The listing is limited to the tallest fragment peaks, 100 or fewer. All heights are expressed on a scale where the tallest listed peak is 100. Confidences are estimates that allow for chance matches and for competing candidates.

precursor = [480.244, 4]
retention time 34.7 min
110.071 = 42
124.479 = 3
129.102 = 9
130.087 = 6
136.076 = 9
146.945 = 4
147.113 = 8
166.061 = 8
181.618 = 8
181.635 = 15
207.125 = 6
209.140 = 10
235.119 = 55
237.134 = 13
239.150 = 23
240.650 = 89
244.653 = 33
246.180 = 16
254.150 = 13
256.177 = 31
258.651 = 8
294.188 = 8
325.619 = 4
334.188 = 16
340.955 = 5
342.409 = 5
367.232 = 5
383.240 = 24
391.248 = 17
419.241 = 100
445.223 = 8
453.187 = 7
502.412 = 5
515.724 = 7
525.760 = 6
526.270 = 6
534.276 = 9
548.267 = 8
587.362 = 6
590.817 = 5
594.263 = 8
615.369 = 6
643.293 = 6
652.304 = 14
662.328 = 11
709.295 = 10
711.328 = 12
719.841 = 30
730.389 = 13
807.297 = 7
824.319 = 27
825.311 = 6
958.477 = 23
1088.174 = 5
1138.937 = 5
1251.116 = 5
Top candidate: VRYPVDNNHLDDPHVK (prob. 0.99)
Elemental formula: C84H128N26O26
Matched intensity: 71%
Bond coverage: 12 of 15
Residues the ladder does not order: V1-R2, L10-D11
What each peak is:
y1 +K: 147.113
y2 +V: 246.180
y3 +H: 383.240
y4++ +P: 240.650
y11++: 652.304
b2 +VR: 256.177
b3 +Y: 419.241
b4++ +P: 258.651
b5 +V: 615.369
b6 +D: 730.389
b8 +NN: 958.477
b9++ +H: 548.267
b11++ +LD: 662.328
b12++ +D: 719.841
y1-H2O: 129.102
y1-NH3: 130.087
y11-H2O++: 643.293
b2-NH3: 239.150
b12-NH3++: 711.328
a3: 391.248
int PH-CO: 207.125
int HV-CO: 209.140
int PH: 235.119
int HV: 237.134
int PHV: 334.188
H immonium: 110.071
Y immonium: 136.076

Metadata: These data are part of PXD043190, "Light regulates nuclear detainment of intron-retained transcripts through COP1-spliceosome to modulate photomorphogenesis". The sample comes from Arabidopsis thaliana. Recorded for this sample: genotype: DCS3 overexpression (HA tag); treatment: immunoprecipitation bait DCS3 (HA tag). The sample was digested using trypsin. MS/MS on Orbitrap Fusion, fragmentation by HCD.